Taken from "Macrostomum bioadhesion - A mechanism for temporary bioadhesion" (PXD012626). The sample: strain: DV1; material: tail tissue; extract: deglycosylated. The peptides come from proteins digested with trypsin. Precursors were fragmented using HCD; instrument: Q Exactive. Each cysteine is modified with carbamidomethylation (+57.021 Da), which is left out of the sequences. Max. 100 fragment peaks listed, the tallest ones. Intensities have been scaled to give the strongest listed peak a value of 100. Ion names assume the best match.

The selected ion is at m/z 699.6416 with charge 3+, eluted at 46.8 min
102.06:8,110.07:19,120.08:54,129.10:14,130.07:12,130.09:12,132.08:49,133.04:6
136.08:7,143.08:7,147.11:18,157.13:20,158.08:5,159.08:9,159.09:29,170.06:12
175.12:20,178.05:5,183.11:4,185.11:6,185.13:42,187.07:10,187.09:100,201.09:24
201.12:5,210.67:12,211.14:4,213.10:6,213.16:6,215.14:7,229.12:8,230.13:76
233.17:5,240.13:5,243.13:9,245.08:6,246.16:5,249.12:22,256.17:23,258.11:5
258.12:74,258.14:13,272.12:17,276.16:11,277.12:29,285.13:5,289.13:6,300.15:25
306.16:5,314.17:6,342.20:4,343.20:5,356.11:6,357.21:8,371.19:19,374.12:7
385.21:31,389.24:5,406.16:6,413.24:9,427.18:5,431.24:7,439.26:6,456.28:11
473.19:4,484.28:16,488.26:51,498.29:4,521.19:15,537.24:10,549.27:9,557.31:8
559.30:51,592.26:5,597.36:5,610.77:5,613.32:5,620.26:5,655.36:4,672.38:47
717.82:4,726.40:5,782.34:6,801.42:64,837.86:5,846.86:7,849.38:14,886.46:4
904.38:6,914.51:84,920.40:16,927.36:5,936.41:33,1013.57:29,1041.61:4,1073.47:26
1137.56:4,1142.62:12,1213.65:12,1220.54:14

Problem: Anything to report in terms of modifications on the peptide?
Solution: None.

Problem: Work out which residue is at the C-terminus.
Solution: K = lysine.

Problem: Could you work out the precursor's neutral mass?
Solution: Take the m/z, subtract 1.00728, multiply what remains by 3, and you get 2095.903 Da.

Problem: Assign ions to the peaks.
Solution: 147.11 -> y1 | 276.16 -> y2 | 389.24 -> y3 | 549.27 -> y4 | 849.38 -> y7 | 936.41 -> y8 | 1073.47 -> y9 | 537.24 -> y9 2+ | 1220.54 -> y10 | 610.77 -> y10 2+ | 717.82 -> y12 2+ | 782.34 -> y13 2+ | 846.86 -> y14 2+ | 920.40 -> y15 2+ | 258.12 -> b2 | 129.10 -> y1-H2O | 130.09 -> y1-NH3 | 258.14 -> y2-H2O | 837.86 -> y14-H2O 2+ | 230.13 -> a2 | 356.11 -> int EED-H2O | 374.12 -> int EED | 406.16 -> int FEE | 473.19 -> int EEDV | 521.19 -> int FEED | 102.06 -> E immonium | 110.07 -> H immonium | 120.08 -> F immonium | 133.04 -> C(cam) immonium | 159.09 -> W immonium

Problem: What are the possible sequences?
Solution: {"AWFEEDVFHSGNECLEK": "98%"}

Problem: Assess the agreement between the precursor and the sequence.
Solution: Expected m/z 699.6388; deviation +4.0 ppm.

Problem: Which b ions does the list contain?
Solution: b2.

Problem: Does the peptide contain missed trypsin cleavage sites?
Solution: The peptide contains none.